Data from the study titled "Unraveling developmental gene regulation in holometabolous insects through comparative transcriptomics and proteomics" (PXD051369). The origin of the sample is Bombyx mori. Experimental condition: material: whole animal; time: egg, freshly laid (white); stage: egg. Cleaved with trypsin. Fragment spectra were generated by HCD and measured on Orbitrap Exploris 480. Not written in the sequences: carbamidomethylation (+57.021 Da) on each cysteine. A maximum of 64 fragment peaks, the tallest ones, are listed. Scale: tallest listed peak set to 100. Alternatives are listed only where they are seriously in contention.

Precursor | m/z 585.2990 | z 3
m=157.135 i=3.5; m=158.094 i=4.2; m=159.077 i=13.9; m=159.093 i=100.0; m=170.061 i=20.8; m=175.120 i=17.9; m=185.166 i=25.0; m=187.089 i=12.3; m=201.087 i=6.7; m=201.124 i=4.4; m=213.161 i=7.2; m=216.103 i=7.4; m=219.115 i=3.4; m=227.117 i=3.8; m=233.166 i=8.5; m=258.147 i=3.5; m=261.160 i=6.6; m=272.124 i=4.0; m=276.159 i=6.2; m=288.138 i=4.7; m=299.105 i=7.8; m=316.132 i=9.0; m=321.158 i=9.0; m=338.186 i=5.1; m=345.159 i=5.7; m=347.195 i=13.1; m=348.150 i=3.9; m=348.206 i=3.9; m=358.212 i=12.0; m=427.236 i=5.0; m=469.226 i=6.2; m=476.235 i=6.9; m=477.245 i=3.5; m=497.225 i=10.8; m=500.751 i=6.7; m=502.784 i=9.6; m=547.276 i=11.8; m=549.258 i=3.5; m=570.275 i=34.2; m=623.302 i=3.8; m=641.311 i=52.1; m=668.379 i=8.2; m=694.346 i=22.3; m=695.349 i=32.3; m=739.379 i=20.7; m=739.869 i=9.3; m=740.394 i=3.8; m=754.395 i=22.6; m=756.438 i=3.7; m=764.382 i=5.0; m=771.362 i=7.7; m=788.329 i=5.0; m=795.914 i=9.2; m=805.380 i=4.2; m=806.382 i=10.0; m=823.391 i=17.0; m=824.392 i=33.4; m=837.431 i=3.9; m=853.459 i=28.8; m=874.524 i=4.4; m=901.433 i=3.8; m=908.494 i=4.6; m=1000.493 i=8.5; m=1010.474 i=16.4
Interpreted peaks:
y1 175.120
y2 338.186
y3 469.226
y4 570.275
y5 641.311
y5²⁺ 321.158
y6 754.395
y7 901.433
y13²⁺ 771.362
b2 213.161
b6 668.379
b8 853.459
b8²⁺ 427.236
b9 1000.493
b9²⁺ 500.751
y1-NH3 158.094
y5-H2O 623.302
y7-CH4SO 837.431
a2 185.166
Likeliest peptide: VLSRPDANM(ox)LATMYR
Confidence in the match: firm
PTMs: oxidation on M9
Chemical formula: C74H124N22O23S2
Precursor error: +5.7 ppm
Explained intensity: 34%
Cleavages seen: 9 of 14
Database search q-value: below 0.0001
Species: Bombyx mori
Another precursor seems to contribute: SAWEFAEAEK [z=2] - b2 159.077, y2 276.159, b3 345.159, y3 347.195, y4 476.235, y5 547.276, y6 694.346, y7 823.391